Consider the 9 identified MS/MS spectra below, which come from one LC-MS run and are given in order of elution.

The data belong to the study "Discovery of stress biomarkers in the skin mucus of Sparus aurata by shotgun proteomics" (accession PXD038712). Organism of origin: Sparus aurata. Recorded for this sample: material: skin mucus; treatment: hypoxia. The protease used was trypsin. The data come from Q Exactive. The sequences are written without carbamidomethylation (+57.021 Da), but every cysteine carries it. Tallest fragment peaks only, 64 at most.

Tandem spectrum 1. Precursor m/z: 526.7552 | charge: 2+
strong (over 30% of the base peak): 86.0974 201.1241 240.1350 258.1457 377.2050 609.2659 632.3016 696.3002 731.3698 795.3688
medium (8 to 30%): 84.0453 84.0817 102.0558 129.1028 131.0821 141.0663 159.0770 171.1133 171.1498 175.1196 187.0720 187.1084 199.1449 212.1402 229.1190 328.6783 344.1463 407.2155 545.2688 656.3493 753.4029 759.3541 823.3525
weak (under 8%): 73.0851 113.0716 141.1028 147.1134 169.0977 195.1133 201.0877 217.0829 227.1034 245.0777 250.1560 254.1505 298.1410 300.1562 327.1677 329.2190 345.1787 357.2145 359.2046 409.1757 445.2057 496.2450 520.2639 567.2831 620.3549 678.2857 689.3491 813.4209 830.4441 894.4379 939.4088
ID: GTVVSGTM[+15.9949]ER
Confidence: 99%
Could also be: none
Molecular formula: C41H73N13O17S
Mass error: -0.9 ppm
Marked peaks:
ion	m/z
b3-H2O	240.1350
y6	696.3002
y6-CH4SO	632.3016
y7	795.3688
y5	609.2659
b3	258.1457
y7-CH4SO	731.3698
immonium E	102.0558
b2	159.0770
y5-CH4SO	545.2688
y1	175.1196
a2	131.0821
immonium E-H2O	84.0453
b2-H2O	141.0663
internal VSGT	345.1787
a4	329.2190
b4	357.2145
y8	894.4379
y8-CH4SO	830.4441
y6-H2O	678.2857

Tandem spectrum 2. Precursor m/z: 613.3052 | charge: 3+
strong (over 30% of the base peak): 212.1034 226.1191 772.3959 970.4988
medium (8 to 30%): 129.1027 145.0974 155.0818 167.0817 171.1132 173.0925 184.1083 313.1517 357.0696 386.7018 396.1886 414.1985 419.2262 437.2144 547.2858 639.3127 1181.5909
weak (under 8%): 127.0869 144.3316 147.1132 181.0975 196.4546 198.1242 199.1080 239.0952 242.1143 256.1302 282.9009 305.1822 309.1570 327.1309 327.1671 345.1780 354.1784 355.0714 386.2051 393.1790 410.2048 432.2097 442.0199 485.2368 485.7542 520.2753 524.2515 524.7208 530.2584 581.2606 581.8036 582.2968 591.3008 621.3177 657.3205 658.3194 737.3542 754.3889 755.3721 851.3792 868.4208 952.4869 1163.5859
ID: ATATSPQPNPTPQQNGTK
Confidence: 99%
Could also be: none
Molecular formula: C76H124N24O29
Mass error: -1.5 ppm
Marked peaks:
ion	m/z
y7	772.3959
b3-H2O	226.1191
internal PN	212.1034
y9	970.4988
b2-H2O	155.0818
b2	173.0925
a2	145.0974
y11	1181.5909
y7²⁺	386.7018
internal PT-CO	171.1132
b5-H2O	414.1985
y1-H2O	129.1027
internal PQPN	437.2144
b7-H2O	639.3127
internal PN-CO	184.1083
y4	419.2262
y5	547.2858
internal SPQ	313.1517
y11²⁺	591.3008
b4	345.1780
b4-H2O	327.1671
internal PT-H2O	181.0975
y6-NH3	658.3194
y7-NH3	755.3721
y11-H2O²⁺	582.2968
y7-H2O	754.3889
internal PT	199.1080
internal PQQ	354.1784
b7	657.3205
b5	432.2097
b9	868.4208
internal SPQP	410.2048
y9²⁺	485.7542
y1	147.1132
internal PNP	309.1570
y9-H2O	952.4869
y5-NH3	530.2584
y3	305.1822
b8-NH3	737.3542

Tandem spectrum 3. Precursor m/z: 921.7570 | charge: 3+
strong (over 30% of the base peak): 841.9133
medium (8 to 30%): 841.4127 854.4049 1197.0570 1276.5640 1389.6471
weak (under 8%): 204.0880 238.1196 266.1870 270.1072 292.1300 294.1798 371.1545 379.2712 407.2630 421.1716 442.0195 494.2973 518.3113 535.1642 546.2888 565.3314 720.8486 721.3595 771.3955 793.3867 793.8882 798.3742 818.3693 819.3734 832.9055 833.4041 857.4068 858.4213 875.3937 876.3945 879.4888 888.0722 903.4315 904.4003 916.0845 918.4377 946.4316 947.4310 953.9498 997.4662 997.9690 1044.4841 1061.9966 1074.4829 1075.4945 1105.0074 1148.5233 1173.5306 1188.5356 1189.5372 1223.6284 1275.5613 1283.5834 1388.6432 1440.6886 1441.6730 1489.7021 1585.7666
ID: TPGDPSSQSAQPVSETTGSRTEEATSR
Confidence: 90%
Could also be: none
Molecular formula: C109H179N35O49
Mass error: -3.6 ppm
Marked peaks:
ion	m/z
y23²⁺	1197.0570
y16²⁺	854.4049
b4	371.1545
y19²⁺ isotope	997.9690
y23-NH3²⁺	1188.5356
y10-H2O	1075.4945
y19²⁺	997.4662
y21²⁺	1105.0074
y17²⁺	918.4377
y26³⁺	888.0722
parent-NH3³⁺	916.0845
y22²⁺	1148.5233
b3-H2O	238.1196
y18²⁺	953.9498

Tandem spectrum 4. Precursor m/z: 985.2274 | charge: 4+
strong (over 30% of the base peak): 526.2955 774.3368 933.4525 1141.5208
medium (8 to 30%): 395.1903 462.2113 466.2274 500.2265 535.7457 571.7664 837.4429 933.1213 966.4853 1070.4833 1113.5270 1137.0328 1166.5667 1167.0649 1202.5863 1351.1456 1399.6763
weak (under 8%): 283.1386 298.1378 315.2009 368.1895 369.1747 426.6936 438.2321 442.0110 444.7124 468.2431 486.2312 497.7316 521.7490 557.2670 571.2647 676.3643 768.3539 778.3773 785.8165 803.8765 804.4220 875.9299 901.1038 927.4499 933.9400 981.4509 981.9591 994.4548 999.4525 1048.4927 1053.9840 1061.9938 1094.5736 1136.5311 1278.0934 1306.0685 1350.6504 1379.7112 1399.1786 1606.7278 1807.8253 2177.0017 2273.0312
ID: FPEREDPQAAPPAEAPIQENGEANGEVKEPVDPNAPK
Confidence: 90%
Could also be: none
Molecular formula: C170H261N47O61
Mass error: +1.0 ppm
Marked peaks:
ion	m/z
b10	1141.5208
y5	526.2955
y27³⁺ isotope	933.4525
b6	774.3368
a10	1113.5270
y27³⁺	933.1213
y22²⁺ isotope	1167.0649
internal PPAEA	466.2274
y8	837.4429
internal PPAE	395.1903
b9²⁺	535.7457
b8²⁺	500.2265
b9	1070.4833
y22²⁺	1166.5667
b10²⁺ isotope	571.7664
y9	966.4853
b8	999.4525
b10²⁺	571.2647
b15	1606.7278
y27²⁺	1399.1786
y10	1094.5736
y13	1379.7112
b14²⁺	768.3539
b15²⁺	803.8765
y17²⁺	875.9299
internal PNA	283.1386
internal PAEA	369.1747
internal PIQE	468.2431
y26²⁺	1350.6504
internal PAE	298.1378
y3	315.2009
internal PQAA	368.1895

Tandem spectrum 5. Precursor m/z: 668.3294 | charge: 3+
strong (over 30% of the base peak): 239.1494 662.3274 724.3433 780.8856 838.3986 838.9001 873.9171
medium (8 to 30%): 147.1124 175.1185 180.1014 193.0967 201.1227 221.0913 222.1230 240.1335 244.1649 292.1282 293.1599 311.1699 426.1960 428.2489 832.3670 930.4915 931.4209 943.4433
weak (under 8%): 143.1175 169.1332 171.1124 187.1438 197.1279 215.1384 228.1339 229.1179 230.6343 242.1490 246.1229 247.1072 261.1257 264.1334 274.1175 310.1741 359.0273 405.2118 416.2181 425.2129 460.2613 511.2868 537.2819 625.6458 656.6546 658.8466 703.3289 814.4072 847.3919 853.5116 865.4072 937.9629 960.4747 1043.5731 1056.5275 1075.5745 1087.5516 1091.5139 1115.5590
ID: QKADLDMQLEELERER
Confidence: 90%
Could also be: none
Molecular formula: C82H139N25O31S
Mass error: -6.3 ppm
Marked peaks:
ion	m/z
y14²⁺	873.9171
parent-H2O³⁺	662.3274
y12²⁺	780.8856
y13²⁺ isotope	838.9001
y13²⁺	838.3986
y11²⁺	724.3433
b2-H2O	239.1494
b2-NH3	240.1335
y1	175.1185
b4-NH3	426.1960
b3-NH3	311.1699
internal KADL	428.2489
y3-NH3²⁺	222.1230
internal DL-CO	201.1227
y7-NH3	943.4433
y7	960.4747
b4-H2O	425.2129
y6²⁺	416.2181
y8²⁺	537.2819
internal QL	242.1490
y15³⁺	625.6458
y3²⁺	230.6343
y8-NH3	1056.5275
internal DL	229.1179
y6-NH3	814.4072
y14-NH3²⁺	865.4072
y3	460.2613
y15²⁺	937.9629

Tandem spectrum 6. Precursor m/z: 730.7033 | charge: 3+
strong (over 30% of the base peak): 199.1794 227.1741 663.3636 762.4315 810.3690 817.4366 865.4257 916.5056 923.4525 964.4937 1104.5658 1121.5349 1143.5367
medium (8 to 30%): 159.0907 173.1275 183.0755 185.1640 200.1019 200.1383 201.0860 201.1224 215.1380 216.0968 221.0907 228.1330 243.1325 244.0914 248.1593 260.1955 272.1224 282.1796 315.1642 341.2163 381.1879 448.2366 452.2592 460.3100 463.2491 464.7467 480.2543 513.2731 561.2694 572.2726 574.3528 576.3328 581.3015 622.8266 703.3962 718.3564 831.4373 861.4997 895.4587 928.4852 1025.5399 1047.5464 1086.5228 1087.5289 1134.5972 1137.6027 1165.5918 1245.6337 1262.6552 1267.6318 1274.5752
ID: VGSHVTGGDIYGMVNENSLIK
Confidence: 99%
Could also be: none
Molecular formula: C94H152N26O32S
Mass error: +4.3 ppm
Marked peaks:
ion	m/z
b9	810.3690
y7	817.4366
b10	923.4525
y8	916.5056
b12	1143.5367
y10	1104.5658
b5	480.2543
y6	703.3962
y2	260.1955
y9	1047.5464
y5	574.3528
b4	381.1879
b13	1274.5752
a10	895.4587
b6	581.3015
a5	452.2592
y11	1267.6318
b12²⁺	572.2726
b11 isotope	1087.5289
internal TGG	216.0968
internal NSL	315.1642
b11	1086.5228
y4	460.3100

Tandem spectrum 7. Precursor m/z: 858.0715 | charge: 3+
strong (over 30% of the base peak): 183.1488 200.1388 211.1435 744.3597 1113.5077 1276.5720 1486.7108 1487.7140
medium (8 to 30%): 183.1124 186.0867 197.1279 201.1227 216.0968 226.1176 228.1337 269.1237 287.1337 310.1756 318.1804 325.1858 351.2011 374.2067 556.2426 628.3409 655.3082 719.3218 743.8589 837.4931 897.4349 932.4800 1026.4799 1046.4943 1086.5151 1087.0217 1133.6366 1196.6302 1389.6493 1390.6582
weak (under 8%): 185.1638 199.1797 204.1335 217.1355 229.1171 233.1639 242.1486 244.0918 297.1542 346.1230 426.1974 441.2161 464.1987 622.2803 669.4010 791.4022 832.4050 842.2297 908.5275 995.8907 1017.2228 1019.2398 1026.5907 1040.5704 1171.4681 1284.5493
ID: NATNPTAEYHNYPSINFSSLFGK
Confidence: 90%
Could also be: none
Molecular formula: C116H166N30O37
Mass error: -4.0 ppm
Marked peaks:
ion	m/z
b2	186.0867
y11	1196.6302
y19²⁺ isotope	1087.0217
b3-H2O	269.1237
y3	351.2011
b3	287.1337
y19²⁺	1086.5151
y2	204.1335
Likely interfering peptide: NLPIYSEEIVDMYK [z=2] - b2 228.1337, y2 310.1756, b3 325.1858, y3 441.2161, y4 556.2426, y5 655.3082, y7 897.4349, y8 1026.4799, y9 1113.5077, y10 1276.5720, y11 1389.6493, y12 1486.7108

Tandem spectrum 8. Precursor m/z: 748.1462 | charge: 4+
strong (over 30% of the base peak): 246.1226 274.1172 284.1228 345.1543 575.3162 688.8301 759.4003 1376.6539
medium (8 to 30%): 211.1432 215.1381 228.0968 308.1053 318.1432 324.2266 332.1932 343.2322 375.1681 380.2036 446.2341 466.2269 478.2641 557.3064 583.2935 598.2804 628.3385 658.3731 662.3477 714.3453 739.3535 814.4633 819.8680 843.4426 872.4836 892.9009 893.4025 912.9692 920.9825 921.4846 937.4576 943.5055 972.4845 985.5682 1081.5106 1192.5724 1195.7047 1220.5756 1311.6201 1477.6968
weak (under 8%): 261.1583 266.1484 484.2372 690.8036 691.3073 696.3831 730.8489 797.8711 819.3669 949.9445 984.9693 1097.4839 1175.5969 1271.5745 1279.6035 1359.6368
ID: TLCPELPKDDAAPADLSPILLPSPPAYK
Confidence: 90%
Could also be: none
Molecular formula: C136H217N31O42S
Mass error: +1.3 ppm
Marked peaks:
ion	m/z
y7	759.4003
y5	575.3162
internal PAD	284.1228
internal PKDDAA	598.2804
b8-H2O	921.4846
y8	872.4836
b18-H2O²⁺	937.4576
internal PIL	324.2266
b12	1311.6201
b2	215.1381
y7²⁺	380.2036
y9	985.5682
b3	375.1681
y6	662.3477
y11	1195.7047
y4	478.2641
b6	714.3453
b15²⁺	797.8711
internal PADLS	484.2372
internal PPA	266.1484

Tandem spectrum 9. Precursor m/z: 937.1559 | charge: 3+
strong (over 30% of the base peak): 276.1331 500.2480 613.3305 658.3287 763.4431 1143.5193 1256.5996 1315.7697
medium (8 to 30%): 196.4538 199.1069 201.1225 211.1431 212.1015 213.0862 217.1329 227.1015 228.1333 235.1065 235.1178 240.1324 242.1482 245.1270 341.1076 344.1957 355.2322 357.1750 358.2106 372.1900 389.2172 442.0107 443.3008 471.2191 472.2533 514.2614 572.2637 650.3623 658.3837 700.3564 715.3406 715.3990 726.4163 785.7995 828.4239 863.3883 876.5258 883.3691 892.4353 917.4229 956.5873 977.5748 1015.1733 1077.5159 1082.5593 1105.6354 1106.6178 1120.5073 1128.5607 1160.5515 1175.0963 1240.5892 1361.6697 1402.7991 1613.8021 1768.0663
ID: [-17.0265]-QLFQLLLQNDPFLLPEVCPHYNK
Confidence: 90%
Could also be: none
Molecular formula: C132H197N31O35S
Mass error: +5.3 ppm
Marked peaks:
ion	m/z
y9	1143.5193
b4	500.2480
b5	613.3305
y10	1256.5996
y5	658.3287
internal LFQ	389.2172
b3	372.1900
internal PFL	358.2106
a3	344.1957
y7	917.4229
b6	726.4163
y13	1613.8021
internal LQND	471.2191
y9²⁺	572.2637
a4	472.2533
internal QLL	355.2322